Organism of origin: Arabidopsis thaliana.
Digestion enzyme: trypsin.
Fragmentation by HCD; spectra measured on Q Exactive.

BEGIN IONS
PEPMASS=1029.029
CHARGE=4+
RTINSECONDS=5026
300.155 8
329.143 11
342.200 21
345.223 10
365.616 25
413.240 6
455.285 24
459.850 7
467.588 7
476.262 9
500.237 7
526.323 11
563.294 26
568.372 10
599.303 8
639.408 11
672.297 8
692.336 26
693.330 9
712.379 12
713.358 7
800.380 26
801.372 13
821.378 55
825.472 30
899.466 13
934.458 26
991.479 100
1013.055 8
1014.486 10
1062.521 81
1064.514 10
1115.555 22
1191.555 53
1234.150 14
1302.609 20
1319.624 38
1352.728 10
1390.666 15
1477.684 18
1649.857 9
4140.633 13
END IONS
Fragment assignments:
345.22: y3 +VAR
476.26: y4 +M
563.29: y5 +S
692.34: y6 +E
821.38: y7 +E
934.46: y8 +L
991.48: y9 +G
1062.52: y10 +A
1191.56: y11 +E
1319.62: y12 +Q
1390.67: y13 +A
1477.68: y14 +S
455.29: b4
568.37: b5 +I
639.41: b6 +A
825.47: b8 +DA
1302.61: y12-NH3
300.16: internal DIA
329.14: internal AQE
342.20: internal LLD
413.24: internal LDIA
Possible sequences:
1. ILLDIADALEANVTTIKAENELDVASAQEAGLEESMVAR (fairly high)
PTMs: none | Chemical formula: C175H294N46O65S | Calculated mass: 4112.0835 Da | Intensity explained: 70% | Bond coverage: 16 of 38 | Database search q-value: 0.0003 | Residues the ladder does not order: I1-D4, D7-A8, L9-A25, V37-R39